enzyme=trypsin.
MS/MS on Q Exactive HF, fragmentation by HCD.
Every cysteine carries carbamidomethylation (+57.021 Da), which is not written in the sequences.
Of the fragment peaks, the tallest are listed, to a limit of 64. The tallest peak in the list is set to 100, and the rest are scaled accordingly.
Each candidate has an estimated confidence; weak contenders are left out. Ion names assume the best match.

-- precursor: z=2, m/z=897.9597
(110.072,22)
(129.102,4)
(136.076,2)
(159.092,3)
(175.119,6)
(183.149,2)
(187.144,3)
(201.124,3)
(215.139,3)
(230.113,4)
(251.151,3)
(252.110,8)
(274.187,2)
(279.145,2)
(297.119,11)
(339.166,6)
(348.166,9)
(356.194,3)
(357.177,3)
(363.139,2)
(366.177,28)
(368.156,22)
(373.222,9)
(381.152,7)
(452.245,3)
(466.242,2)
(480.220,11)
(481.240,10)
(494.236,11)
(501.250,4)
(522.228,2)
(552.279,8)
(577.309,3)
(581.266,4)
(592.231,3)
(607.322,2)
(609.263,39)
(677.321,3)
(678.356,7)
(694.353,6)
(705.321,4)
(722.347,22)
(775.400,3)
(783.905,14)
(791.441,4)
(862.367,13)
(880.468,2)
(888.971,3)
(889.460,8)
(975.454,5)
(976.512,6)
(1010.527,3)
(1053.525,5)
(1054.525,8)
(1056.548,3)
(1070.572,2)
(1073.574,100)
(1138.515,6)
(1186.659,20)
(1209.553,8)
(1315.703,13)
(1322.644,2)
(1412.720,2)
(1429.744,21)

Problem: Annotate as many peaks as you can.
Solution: 110.072: immonium H, 175.119: y1, 187.144: internal IT-CO, 201.124: a2, 215.139: internal IT, 251.151: internal IH, 252.110: internal HN, 339.166: internal NEL-H2O, 348.166: b3-H2O, 356.194: y3-NH3, 357.177: internal NEL, 363.139: internal HNE-H2O, 366.177: b3, 373.222: y3, 381.152: internal HNE, 480.220: b4, 494.236: internal IHNE, 577.309: y5, 581.266: a5, 592.231: b5-NH3, 609.263: b5, 678.356: y6, 694.353: a6, 705.321: b6-NH3, 722.347: b6, 775.400: y14-NH3^2, 783.905: y14^2, 791.441: y7, 976.512: y9, 1056.548: y10-NH3, 1073.574: y10, 1186.659: y11, 1315.703: y12, 1412.720: y13-NH3, 1429.744: y13

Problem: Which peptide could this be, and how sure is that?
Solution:
- DIHNELPGQITGFPTR (prob. 0.99)

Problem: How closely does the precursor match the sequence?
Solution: Taking 897.9603 as the calculated m/z, the error equals -0.7 ppm.

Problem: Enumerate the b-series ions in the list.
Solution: b3, b4, b5 and b6.

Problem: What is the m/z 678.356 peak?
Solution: m/z: 678.356 | Ion: y6 | Description: the last 6 residues (TGFPTR), charge 1+